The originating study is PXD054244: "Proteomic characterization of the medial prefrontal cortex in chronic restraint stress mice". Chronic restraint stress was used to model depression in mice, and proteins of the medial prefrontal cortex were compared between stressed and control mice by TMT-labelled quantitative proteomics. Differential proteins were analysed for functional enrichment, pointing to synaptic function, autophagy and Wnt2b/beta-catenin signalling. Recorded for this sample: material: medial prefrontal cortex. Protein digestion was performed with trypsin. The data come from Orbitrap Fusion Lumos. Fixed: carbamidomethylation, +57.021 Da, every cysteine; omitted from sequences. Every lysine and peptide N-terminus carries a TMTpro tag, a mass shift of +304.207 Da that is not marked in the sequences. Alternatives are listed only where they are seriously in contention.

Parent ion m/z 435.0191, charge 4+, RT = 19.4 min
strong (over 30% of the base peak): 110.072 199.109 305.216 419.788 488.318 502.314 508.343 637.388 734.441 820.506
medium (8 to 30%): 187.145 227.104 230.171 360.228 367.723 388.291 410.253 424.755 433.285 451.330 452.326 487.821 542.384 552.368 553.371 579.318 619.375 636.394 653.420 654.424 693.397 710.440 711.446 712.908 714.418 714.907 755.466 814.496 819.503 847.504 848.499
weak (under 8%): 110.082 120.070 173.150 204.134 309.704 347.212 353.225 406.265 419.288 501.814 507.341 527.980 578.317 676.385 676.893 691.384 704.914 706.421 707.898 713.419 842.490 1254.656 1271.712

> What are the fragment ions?
y2+ +GK 508.343
y3+ +E 637.388
y4+ +P 734.441
y4++ 367.723
b3++ +EKH 502.314
y3-H2O+ 619.375
a1+ 406.265
Imm-H 110.072
whole tag 305.216

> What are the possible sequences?
#1 EKHPEGK (prob. 0.90)

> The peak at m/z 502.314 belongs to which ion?
Ion b3++ is the peak at m/z 502.314: the first 3 residues (EKH), charge 2+.

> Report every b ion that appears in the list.
b3.

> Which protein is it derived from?
ATP-citrate synthase (Acly, Q91V92), residues 330 to 336.